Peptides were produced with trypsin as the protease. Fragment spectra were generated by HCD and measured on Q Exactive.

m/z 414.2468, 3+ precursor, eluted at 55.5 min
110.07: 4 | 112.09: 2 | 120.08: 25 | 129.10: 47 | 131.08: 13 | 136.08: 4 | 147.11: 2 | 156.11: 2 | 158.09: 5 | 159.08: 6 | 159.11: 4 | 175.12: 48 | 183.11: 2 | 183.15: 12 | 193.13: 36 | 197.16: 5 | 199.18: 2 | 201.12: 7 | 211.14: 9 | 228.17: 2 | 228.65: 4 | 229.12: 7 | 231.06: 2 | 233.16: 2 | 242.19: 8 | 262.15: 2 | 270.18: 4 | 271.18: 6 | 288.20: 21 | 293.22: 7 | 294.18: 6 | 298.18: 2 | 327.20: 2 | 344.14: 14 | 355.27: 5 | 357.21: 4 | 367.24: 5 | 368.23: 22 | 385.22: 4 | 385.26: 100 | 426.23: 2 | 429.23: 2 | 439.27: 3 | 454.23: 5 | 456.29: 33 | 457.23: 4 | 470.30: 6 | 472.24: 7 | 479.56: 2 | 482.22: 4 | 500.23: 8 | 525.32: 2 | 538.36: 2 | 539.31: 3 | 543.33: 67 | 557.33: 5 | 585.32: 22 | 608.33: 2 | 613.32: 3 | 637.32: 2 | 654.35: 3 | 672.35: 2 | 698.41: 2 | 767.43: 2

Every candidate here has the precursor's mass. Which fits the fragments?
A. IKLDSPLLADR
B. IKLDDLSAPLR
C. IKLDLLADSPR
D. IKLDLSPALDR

IKLDDLSAPLR, candidate B. b and y ion matches: 6 for A, 12 for B, 4 for C and 4 for D.

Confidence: highly likely
Ion assignments: imm(R-NH3) (112.09) | internal SA-CO (131.08) | y(1)-NH3 (158.09) | internal SA (159.08) | y(1) (175.12) | internal LS-H2O (183.11) | internal PL-CO (183.15) | y(3)(2+) (193.13) | internal LS (201.12) | internal PL (211.14) | y(4)(2+) (228.65) | internal LD (229.12) | internal DD (231.06) | b(2) (242.19) | y(2)-NH3 (271.18) | y(2) (288.20) | internal LDD (344.14) | b(3) (355.27) | internal KLD (357.21) | y(3)-H2O (367.24) | y(3)-NH3 (368.23) | y(3) (385.26) | y(4)-NH3 (439.27) | y(4) (456.29) | internal LDDL (457.23) | b(4) (470.30) | internal KLDD (472.24) | y(5)-H2O (525.32) | y(5) (543.33) | a(5) (557.33) | b(5) (585.32) | b(6) (698.41) | b(7)-H2O (767.43)